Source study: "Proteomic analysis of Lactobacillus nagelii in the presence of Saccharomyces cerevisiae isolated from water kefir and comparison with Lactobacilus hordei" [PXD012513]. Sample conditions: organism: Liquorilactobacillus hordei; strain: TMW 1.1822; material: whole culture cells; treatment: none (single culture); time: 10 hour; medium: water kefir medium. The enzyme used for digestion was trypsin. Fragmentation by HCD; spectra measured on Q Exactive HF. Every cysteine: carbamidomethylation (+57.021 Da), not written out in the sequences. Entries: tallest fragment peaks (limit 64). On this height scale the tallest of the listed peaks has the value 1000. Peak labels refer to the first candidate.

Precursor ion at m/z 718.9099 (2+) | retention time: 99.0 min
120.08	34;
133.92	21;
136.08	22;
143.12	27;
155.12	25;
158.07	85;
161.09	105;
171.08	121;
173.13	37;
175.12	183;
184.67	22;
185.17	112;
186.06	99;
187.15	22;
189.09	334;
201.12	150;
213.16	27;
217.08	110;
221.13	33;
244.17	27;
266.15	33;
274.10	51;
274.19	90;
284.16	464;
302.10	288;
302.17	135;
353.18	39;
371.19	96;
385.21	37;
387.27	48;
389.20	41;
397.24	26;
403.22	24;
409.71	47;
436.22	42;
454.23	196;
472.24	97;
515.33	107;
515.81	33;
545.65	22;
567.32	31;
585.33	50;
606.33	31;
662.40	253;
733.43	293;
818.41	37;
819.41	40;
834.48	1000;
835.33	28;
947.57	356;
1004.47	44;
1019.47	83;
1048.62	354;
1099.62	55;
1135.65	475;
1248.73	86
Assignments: 120.08 = F immonium, 161.09 = a2, 171.08 = b2-H2O, 173.13 = internal-SL-CO, 175.12 = y1, 185.17 = internal-LV-CO, 189.09 = b2, 201.12 = internal-SL, 213.16 = internal-LV, 274.19 = y2, 284.16 = b3-H2O, 302.17 = b3, 371.19 = b4-H2O, 387.27 = y3, 389.20 = b4, 403.22 = internal-STIT, 472.24 = b5-H2O, 515.33 = y4, 515.81 = y9-H2O 2+, 585.33 = b6-H2O, 662.40 = y5, 733.43 = y6, 834.48 = y7, 947.57 = y8, 1048.62 = y9, 1135.65 = y10, 1248.73 = y11
Peptide candidates:
#1 TSLSTITAFQLVR (confidence 99%)
Mods: none | Chemical formula: C64H109N17O20 | Calculated mass: 1435.8035 Da | Error: +1.2 ppm | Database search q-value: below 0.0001 | Source protein: Chromosome partitioning protein (BSQ49_12305, A0A3Q8CAR7) | Taxon: Liquorilactobacillus hordei